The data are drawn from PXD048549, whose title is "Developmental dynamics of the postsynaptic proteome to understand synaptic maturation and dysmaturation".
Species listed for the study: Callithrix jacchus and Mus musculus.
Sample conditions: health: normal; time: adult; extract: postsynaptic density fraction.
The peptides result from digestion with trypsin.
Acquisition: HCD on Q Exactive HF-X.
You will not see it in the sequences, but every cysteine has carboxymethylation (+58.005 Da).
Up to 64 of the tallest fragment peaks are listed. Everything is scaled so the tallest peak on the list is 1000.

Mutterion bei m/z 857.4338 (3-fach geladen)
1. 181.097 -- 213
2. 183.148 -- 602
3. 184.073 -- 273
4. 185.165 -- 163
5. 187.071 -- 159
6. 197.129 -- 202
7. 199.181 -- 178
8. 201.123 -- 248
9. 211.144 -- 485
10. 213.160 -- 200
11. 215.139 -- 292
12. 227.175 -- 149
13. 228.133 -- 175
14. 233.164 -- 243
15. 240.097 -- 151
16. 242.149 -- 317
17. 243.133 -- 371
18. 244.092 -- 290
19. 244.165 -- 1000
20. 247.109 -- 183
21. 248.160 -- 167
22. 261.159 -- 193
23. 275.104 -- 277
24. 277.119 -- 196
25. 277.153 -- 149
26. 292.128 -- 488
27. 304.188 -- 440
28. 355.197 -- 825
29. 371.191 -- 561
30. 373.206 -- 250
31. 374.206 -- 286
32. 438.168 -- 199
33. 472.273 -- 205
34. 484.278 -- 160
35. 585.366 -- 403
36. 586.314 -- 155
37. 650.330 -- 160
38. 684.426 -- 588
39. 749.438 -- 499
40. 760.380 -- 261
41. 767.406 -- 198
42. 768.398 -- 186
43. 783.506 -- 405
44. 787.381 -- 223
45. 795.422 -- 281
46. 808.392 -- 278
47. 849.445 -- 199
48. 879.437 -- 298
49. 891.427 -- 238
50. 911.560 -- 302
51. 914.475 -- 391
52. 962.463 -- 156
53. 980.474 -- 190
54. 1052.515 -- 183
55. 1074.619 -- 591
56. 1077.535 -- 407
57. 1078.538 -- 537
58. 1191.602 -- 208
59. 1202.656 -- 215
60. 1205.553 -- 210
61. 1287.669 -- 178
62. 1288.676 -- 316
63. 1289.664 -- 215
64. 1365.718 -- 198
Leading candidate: LEQLFEMADQYQYQVVLVEPK
Match probability: 0.99
Runners-up: none found
Molecular formula: C118H180N26O36S | Calculated monoisotopic mass: 2569.2774 Da | Precursor mass error: +0.8 ppm | Bond coverage: 16 of 20 | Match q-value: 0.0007 | Species: Callithrix jacchus | Observed mass: 2569.280 Da
Explained peaks:
y(2): 244.165
y(3)-H2O: 355.197
y(9): 1074.619
y(6): 684.426
b(3): 371.191
y(7): 783.506
y(5): 585.366
b(2): 243.133
y(8): 911.560
a(2): 215.139
b(6): 760.380
y(3): 373.206
b(7): 891.427
y(10): 1202.656
b(10): 1205.553
y(4): 472.273
y(11): 1365.718
b(4): 484.278
b(8): 962.463